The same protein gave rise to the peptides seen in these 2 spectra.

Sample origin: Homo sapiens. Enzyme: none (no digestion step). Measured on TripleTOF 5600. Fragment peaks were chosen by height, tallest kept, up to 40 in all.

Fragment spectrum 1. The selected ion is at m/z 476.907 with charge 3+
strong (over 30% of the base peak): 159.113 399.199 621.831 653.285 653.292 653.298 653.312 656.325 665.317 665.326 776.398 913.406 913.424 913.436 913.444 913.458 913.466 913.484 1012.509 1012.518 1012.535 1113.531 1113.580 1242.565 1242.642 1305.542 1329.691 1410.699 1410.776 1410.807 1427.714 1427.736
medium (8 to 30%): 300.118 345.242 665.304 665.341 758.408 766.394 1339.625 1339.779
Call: VSETVFLPREDH [99%]
Peak identities: y10 at 1242.642, y5 at 653.298, y9 at 1113.580, y11 at 1329.691, y7 at 913.458, y11(2+) at 665.326, y8 at 1012.518, y10(2+) at 621.831, b7 at 776.398, y11-H2O(2+) at 656.325, a2 at 159.113, b4-H2O at 399.199, b9-NH3 at 1012.535, b7-H2O at 758.408, y6 at 766.394

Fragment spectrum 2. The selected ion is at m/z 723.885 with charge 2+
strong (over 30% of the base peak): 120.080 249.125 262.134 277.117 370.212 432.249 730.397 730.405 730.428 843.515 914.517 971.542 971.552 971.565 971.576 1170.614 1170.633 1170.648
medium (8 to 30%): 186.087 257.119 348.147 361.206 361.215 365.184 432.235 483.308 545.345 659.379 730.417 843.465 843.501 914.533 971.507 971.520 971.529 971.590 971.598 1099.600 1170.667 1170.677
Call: FEAQGALANIAVDK [99%]
Peak identities: b2 at 277.117, a2 at 249.125, y10 at 971.552, y7 at 730.405, y2 at 262.134, imm F at 120.080, y12 at 1170.648, y4 at 432.249, int. QGAL at 370.212, y11 at 1099.600, int. QG at 186.087, y6 at 659.379, b3 at 348.147, y9 at 914.533, y8 at 843.501, y3 at 361.206, y5 at 545.345

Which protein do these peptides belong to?
HLA class II histocompatibility antigen, DR alpha chain (HLA-DRA, P01903).

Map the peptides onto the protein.
FEAQGALANIAVDK (79-92), VSETVFLPREDH (157-168).

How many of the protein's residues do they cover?
26 of 254 residues, which is 10%.